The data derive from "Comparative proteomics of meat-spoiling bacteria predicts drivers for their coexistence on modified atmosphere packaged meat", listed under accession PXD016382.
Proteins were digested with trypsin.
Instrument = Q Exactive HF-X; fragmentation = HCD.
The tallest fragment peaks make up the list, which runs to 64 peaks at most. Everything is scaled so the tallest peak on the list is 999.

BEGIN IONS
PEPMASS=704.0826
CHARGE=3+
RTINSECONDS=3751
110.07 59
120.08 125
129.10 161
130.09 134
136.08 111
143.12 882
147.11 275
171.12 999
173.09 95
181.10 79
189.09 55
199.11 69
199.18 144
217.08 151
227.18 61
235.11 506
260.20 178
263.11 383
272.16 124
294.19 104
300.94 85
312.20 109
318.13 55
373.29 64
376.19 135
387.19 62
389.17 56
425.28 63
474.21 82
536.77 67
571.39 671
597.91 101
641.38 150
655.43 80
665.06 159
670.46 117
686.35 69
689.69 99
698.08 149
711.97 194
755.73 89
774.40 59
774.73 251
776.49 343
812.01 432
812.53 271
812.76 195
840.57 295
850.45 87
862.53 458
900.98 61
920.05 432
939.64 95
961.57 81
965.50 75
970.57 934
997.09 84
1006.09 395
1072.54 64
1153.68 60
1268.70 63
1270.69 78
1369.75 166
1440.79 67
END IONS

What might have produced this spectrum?
VATDTAELDRVVGLVPTLLK
Certainty: very strong
Not ruled out: none in contention

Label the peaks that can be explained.
147.11: y1
260.20: y2
373.29: y3
571.39: y5
670.46: y6
840.57: y8
939.64: y9
597.91: y11(2+)
776.49: y14(2+)
812.01: y15(2+)
862.53: y16(2+)
920.05: y17(2+)
970.57: y18(2+)
1006.09: y19(2+)
171.12: b2
272.16: b3
387.19: b4
1072.54: b10
536.77: b10(2+)
1270.69: b12
1440.79: b14
129.10: y1-H2O
130.09: y1-NH3
961.57: y18-H2O(2+)
997.09: y19-H2O(2+)
143.12: a2
698.08: parent-H2O(3+)
173.09: internal AT
181.10: internal PT-H2O
189.09: internal TD-CO
199.11: internal PT
199.18: internal LL-CO
217.08: internal TD
227.18: internal LL
294.19: internal PTL-H2O
312.20: internal PTL
318.13: internal TDT
389.17: internal ATDT
425.28: internal PTLL

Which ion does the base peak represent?
The peak at m/z 171.12 is assigned to b2, which represents the first 2 residues (VA), charge 1+.

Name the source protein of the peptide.
Septation ring formation regulator EzrA (ezrA, A0AAW9JUH8, Carnobacterium maltaromaticum), residues 204 to 223.